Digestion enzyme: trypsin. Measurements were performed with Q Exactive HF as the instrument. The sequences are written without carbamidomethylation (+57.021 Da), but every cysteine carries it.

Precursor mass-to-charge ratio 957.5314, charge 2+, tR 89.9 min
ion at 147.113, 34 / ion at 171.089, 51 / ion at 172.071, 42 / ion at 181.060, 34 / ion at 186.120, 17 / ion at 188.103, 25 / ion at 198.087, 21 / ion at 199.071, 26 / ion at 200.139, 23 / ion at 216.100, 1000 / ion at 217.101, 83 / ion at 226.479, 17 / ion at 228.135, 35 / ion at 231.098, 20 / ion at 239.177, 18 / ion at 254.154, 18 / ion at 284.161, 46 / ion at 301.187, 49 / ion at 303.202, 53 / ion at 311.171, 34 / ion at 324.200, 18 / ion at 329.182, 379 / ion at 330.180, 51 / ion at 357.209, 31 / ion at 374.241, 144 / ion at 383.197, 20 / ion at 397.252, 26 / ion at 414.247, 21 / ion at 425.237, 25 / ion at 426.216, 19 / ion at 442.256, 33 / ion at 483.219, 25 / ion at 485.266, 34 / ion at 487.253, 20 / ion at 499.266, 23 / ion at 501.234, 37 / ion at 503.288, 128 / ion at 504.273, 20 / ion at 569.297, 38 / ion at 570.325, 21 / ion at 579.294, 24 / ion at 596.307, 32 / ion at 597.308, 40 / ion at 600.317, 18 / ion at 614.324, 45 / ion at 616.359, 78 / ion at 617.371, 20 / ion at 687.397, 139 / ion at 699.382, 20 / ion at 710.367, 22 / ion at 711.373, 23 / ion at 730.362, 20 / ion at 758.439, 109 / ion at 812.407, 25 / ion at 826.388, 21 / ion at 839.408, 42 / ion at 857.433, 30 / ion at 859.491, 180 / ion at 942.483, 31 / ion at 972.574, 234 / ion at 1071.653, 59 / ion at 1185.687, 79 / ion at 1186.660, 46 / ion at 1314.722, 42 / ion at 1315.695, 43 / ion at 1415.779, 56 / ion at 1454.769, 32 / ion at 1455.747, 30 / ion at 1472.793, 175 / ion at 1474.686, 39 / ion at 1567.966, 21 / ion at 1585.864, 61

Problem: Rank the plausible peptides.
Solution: TNILGTENVLTAAIEAGVK
Estimated confidence: 99%

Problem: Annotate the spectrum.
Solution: 147.113 (y1), 303.202 (y3), 374.241 (y4), 503.288 (y5), 616.359 (y6), 687.397 (y7), 758.439 (y8), 859.491 (y9), 972.574 (y10), 1071.653 (y11), 1185.687 (y12), 1314.722 (y13), 1415.779 (y14), 1472.793 (y15), 1585.864 (y16), 216.100 (b2), 329.182 (b3), 942.483 (b9), 357.209 (y4-NH3), 485.266 (y5-H2O), 699.382 (y14-H2O++), 1454.769 (y15-H2O), 1455.747 (y15-NH3), 198.087 (b2-H2O), 199.071 (b2-NH3), 311.171 (b3-H2O), 425.237 (b4-NH3), 711.373 (b7-H2O), 826.388 (b8-NH3), 188.103 (a2), 301.187 (a3), 200.139 (int NI-CO), 228.135 (int NI), 231.098 (int TE)

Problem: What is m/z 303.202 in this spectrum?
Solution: At m/z 303.202: y3, corresponding to the last 3 residues (GVK), charge 1+.

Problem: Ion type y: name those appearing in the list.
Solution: y1, y3, y4, y5, y6, y7, y8, y9, y10, y11, y12, y13, y14, y15 and y16.

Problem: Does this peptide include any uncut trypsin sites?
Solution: No site was missed.

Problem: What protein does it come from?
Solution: UDP-glucose 4-epimerase (cap4J, A0A0H2UNF8, Streptococcus pneumoniae), residues 107 to 125.